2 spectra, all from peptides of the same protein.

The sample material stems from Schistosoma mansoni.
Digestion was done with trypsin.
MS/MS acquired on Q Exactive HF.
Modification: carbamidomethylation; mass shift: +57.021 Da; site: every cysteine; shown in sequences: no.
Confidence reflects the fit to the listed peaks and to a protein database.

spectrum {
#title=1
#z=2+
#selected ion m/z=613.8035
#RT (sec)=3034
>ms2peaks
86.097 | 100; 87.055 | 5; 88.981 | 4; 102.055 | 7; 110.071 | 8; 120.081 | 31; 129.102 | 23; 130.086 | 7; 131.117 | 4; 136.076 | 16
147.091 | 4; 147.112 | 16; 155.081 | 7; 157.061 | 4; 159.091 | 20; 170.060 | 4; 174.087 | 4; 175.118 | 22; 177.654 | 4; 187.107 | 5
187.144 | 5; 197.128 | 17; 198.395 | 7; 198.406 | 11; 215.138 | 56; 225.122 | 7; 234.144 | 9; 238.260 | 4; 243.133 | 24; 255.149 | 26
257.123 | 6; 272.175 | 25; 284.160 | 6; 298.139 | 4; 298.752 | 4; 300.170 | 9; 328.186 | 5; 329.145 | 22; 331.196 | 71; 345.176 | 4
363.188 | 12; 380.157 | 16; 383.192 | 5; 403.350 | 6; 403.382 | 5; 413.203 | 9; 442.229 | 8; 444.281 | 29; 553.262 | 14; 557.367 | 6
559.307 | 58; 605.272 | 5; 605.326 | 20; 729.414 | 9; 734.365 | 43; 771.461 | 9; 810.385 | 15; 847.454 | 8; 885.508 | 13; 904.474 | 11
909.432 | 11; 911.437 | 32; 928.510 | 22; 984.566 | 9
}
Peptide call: [Gln->pyro-Glu]-QNPGLESTLER
Confidence: confident, 99%
Fragment matches:
| m/z | ion |
|---|---|
| 175.118 | y_1 |
| 605.326 | y_5 |
| 734.365 | y_6 |
| 847.454 | y_7 |
| 904.474 | y_8 |
| 380.157 | b_4 |
| 86.097 | Imm-L/I |
| 87.055 | Imm-N |
| 102.055 | Imm-E |
Further peaks fit a co-eluting peptide: WLAQGIPVTDK/2 at m/z 614.34, with y_1 147.112, b_2 300.170, y_3 363.188, y_5 559.307, y_7 729.414, y_9 928.510

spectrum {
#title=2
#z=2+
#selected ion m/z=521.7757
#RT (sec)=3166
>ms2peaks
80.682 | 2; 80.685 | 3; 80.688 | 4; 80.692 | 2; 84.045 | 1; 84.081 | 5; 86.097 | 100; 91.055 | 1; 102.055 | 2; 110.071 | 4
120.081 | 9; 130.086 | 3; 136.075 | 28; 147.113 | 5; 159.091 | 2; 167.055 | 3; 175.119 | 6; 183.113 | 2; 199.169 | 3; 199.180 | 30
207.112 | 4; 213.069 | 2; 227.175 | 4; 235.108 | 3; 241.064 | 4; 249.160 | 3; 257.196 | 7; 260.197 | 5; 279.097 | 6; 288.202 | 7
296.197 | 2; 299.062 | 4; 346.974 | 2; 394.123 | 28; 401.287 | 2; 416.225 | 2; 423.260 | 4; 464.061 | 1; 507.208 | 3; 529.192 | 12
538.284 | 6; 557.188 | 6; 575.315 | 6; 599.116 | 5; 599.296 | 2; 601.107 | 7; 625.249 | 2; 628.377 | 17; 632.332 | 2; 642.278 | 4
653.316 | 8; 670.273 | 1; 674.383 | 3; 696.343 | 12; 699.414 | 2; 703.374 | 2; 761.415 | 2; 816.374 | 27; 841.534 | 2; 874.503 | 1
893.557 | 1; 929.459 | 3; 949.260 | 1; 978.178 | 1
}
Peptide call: LLYDDYIK
Confidence: confident, 99%
Fragment matches:
| m/z | ion |
|---|---|
| 147.113 | y_1 |
| 260.197 | y_2 |
| 423.260 | y_3 |
| 538.284 | y_4 |
| 653.316 | y_5 |
| 816.374 | y_6 |
| 929.459 | y_7 |
| 227.175 | b_2 |
| 130.086 | y_1-17 |
| 199.180 | a_2 |
| 279.097 | int(YD) |
| 394.123 | int(YDD) |
| 507.208 | int(LYDD) |
| 557.188 | int(YDDY) |
| 84.081 | Imm-K-17 |
| 86.097 | Imm-L/I |
| 136.075 | Imm-Y |

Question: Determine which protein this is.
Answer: Neuroendocrine protein 7B2 (A0A3Q0KHK1).

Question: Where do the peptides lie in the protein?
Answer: LLYDDYIK (43-50), QNPGLESTLER (51-61).

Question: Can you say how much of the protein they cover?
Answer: 19 of its 342 residues (6%).